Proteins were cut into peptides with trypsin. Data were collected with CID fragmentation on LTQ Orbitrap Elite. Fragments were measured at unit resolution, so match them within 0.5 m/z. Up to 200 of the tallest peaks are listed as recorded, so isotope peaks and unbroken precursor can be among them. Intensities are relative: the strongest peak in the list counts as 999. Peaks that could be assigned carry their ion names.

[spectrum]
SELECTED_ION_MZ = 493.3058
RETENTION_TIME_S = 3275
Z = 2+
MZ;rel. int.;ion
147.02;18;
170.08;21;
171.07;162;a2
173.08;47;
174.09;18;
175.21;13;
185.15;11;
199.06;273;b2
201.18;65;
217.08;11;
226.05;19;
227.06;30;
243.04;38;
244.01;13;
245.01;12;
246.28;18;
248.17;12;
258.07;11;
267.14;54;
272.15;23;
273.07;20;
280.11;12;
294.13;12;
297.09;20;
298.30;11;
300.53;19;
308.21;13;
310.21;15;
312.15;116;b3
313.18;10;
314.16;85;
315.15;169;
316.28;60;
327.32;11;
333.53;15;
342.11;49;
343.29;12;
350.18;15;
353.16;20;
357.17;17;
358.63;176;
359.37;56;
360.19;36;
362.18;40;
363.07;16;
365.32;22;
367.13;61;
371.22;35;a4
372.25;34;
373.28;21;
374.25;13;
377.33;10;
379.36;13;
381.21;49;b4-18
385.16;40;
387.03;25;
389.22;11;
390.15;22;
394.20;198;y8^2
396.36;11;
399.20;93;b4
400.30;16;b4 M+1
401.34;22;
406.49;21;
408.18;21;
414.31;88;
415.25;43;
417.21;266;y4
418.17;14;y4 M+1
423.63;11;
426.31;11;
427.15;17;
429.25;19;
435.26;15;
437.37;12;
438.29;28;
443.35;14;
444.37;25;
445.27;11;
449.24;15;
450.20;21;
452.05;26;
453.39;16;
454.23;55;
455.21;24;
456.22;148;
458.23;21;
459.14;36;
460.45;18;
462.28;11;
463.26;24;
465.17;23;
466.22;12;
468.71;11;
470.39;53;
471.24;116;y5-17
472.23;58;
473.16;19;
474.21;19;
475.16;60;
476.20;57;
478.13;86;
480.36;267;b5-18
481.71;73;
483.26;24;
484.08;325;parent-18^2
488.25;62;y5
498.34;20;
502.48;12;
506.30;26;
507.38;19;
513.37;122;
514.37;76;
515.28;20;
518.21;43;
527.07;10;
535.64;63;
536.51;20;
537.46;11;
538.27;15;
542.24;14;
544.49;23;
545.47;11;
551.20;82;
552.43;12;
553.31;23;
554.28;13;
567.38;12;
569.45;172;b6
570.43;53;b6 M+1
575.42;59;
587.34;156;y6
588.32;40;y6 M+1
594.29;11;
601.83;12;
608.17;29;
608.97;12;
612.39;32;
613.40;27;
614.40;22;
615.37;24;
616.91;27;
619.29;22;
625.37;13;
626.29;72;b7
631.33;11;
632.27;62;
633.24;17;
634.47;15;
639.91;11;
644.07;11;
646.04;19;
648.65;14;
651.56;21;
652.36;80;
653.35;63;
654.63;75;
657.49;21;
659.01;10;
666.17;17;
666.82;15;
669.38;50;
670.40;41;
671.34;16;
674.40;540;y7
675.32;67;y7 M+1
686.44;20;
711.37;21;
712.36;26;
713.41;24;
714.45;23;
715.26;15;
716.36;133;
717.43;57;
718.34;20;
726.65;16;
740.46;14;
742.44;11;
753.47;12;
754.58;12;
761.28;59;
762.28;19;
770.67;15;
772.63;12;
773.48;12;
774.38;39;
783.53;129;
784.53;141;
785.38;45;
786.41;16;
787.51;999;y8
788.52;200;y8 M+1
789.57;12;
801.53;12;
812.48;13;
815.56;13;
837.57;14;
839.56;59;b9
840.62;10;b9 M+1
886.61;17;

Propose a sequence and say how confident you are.
VVISVAGNVK [0.99]

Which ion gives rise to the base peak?
At m/z 787.51 the ion is y8, which denotes the last 8 residues (ISVAGNVK), charge 1+.

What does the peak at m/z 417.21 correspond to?
mz=417.21; ion=y4; description=the last 4 residues (GNVK), charge 1+

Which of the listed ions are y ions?
y4, y5, y6, y7 and y8.